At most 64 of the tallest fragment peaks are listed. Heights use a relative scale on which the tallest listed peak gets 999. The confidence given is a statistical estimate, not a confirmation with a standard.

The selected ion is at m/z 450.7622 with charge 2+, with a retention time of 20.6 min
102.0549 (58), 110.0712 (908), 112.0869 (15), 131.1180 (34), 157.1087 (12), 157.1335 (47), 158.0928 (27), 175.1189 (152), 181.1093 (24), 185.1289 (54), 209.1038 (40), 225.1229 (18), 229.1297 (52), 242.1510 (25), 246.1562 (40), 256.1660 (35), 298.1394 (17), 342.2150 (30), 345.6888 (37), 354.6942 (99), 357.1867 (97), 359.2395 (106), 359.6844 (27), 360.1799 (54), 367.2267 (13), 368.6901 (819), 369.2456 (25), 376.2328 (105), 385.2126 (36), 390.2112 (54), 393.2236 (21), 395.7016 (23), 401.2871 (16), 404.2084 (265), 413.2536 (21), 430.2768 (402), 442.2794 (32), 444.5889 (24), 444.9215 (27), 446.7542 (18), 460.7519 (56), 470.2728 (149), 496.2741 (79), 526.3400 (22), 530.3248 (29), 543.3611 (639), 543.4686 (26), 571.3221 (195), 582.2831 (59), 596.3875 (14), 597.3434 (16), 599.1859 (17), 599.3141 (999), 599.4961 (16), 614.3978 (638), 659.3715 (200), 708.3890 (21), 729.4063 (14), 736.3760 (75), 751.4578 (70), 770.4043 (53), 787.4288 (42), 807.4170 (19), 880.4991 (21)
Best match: LQEELLR
Estimated confidence: 45%
Other contenders: IQEELLR 45%
I/L variants: identical fragment masses.
Identified fragments (first sequence): 659.3715 -> y5 | 175.1189 -> y1 | 102.0549 -> imm E | 770.4043 -> y6-NH3 | 787.4288 -> y6 | 385.2126 -> y6-H2O++ | 530.3248 -> y4 | 158.0928 -> y1-NH3 | 242.1510 -> b2 | 708.3890 -> b6-H2O | 225.1229 -> b2-NH3 | 401.2871 -> y3 | 112.0869 -> imm R-NH3 | 157.1087 -> y1-H2O
Further peaks fit a co-eluting peptide: RAELEHALALAR [z=3] - 246.1562 -> y2 | 357.1867 -> b3 | 359.2395 -> y3 | 430.2768 -> y4 | 470.2728 -> b4 | 543.3611 -> y5 | 599.3141 -> b5 | 614.3978 -> y6 | 736.3760 -> b6 | 751.4578 -> y7 | 880.4991 -> y8

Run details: Organism(s): Akkermansia muciniphila ATCC BAA-835. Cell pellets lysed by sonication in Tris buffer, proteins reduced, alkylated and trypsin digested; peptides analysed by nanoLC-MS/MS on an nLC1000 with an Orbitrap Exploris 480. Conditions of this sample: strain: MucT (ATCC BAA-835); material: cells; medium: basal medium; treatment: vehicle control; time: 12 h. Proteins were proteolysed with trypsin. Instrument and fragmentation method: Orbitrap Exploris 480, HCD.